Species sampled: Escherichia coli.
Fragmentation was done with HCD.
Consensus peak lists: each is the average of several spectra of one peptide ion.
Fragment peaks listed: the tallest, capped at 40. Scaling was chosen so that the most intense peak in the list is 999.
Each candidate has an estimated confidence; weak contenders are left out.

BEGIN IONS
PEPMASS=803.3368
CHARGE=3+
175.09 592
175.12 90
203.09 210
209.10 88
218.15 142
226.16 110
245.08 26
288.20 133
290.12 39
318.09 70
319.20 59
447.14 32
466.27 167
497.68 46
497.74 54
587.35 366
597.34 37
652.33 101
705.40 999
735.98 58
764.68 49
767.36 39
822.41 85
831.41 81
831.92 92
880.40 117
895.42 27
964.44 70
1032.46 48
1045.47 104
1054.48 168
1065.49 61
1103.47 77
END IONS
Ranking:
  AMSDDEPKQDKTS(ph)QDADFTAK (80%)
  AMSDDEPKQDKT(ph)SQDADFTAK (15%)
These differ only in where the modification sits.
Source protein: Sec-independent protein translocase protein TatA (tatA, P69428); Species: Escherichia coli
What each peak is, taking the likeliest candidate:
175.09: a2+
203.09: b2+
218.15: y2+
226.16: int(PK)
245.08: int(DE)
290.12: b3+
318.09: int(SDD)
319.20: y3+
447.14: int(SDDE)
466.27: y4+
597.34: int(PKQDK)
652.33: y6+
735.98: y19+++
767.36: y7+
831.41: y15-H3PO4++
831.92: y15-H3PO4++ M+1
880.40: y15++
895.42: y8+
964.44: y9-H3PO4+
1054.48: y19-H3PO4++
1065.49: y10-H3PO4+
1103.47: y19++